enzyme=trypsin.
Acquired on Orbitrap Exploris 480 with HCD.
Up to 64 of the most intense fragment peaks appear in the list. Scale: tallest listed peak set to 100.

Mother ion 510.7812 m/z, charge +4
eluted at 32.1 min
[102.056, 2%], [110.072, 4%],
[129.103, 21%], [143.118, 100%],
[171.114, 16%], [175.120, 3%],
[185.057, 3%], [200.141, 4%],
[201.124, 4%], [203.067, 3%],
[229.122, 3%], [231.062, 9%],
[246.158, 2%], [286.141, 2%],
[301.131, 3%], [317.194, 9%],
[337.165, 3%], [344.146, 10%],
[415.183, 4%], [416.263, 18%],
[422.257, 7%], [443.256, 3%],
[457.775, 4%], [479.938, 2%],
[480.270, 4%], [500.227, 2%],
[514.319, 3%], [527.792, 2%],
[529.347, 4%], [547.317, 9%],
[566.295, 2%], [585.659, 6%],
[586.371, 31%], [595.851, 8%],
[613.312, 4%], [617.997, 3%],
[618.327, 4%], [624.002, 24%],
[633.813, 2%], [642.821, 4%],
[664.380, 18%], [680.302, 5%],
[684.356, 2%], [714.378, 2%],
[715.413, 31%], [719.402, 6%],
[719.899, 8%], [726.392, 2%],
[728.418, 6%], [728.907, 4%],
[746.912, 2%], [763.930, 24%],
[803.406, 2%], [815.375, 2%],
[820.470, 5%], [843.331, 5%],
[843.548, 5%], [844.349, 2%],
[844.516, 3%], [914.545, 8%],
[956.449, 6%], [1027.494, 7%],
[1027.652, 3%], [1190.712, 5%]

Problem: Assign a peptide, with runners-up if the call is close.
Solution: GIDDLAQHYLAKEGIVAAR [99%]

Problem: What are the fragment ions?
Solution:
immonium E	102.056
immonium H	110.072
a2	143.118
b2	171.114
y1	175.120
int. AK	200.141
int. DD-CO	203.067
int. DD	231.062
y2	246.158
b3	286.141
int. HY	301.131
y3	317.194
int. AQH	337.165
int. IDD	344.146
int. DDLA	415.183
y4	416.263
y8^2+	422.257
y12^3+	443.256
y9^2+	457.775
int. AQHY	500.227
y10^2+	514.319
y5	529.347
y15^3+	547.317
y16^3+	585.659
y6	586.371
y11^2+	595.851
y17^3+	624.002
y12^2+	664.380
y7	715.413
y13-H2O^2+	719.402
y13-NH3^2+	719.899
y14^2+	763.930
y15^2+	820.470
y9	914.545

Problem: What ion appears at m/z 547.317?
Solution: Ion: y15^3+. m/z: 547.317. Corresponds to the last 15 residues (LAQHYLAKEGIVAAR), charge 3+.

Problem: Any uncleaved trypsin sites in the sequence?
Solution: 1, on the C-terminal side of K12.

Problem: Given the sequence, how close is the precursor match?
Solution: The m/z calculates to 510.7773, so the error is +7.7 ppm.

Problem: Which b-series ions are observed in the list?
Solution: b2 and b3.